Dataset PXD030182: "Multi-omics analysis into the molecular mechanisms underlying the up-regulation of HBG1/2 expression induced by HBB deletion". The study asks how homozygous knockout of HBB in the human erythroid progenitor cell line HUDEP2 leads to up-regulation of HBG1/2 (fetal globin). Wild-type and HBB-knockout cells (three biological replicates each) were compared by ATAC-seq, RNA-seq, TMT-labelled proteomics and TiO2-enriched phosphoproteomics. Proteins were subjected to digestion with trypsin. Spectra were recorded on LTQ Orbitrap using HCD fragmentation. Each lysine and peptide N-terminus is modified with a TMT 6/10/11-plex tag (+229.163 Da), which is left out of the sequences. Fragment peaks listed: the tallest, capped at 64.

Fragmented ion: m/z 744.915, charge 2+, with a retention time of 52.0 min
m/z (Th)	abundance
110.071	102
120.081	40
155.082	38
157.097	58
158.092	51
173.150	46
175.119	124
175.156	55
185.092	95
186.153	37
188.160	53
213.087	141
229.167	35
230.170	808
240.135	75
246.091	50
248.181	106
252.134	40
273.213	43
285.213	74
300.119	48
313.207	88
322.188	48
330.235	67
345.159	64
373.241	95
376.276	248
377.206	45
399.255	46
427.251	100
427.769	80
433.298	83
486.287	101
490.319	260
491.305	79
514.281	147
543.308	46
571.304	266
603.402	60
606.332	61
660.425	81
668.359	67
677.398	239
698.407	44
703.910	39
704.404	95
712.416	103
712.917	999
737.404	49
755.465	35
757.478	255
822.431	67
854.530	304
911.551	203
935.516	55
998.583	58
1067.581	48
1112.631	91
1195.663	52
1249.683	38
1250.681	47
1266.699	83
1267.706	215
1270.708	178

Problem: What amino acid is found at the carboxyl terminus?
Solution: Lysine, written K.

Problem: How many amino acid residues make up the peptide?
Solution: 11 amino acid residues.

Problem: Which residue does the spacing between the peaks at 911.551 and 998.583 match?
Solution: The observed gap, 87.032, agrees with the residue mass of serine (S), 87.032.

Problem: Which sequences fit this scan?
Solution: M[Oxidation]NSGPPGLGGK (99%)

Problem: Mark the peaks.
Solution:
230.170 whole tag
252.134 int(GPP)
376.276 y1
377.206 b1
427.251 b2-CH4SO
427.769 y7²⁺
433.298 y2
490.319 y3
514.281 b3-CH4SO
571.304 b4-CH4SO
603.402 y4
660.425 y5
668.359 b5-CH4SO
712.917 parent-CH4SO²⁺
757.478 y6
822.431 b7-CH4SO
854.530 y7
911.551 y8
935.516 b8-CH4SO
998.583 y9
1112.631 y10

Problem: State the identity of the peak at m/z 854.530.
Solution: Identity of m/z 854.530: y7 - the last 7 residues (PPGLGGK), charge 1+.

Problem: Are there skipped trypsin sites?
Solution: None were missed.

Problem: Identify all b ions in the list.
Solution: b1.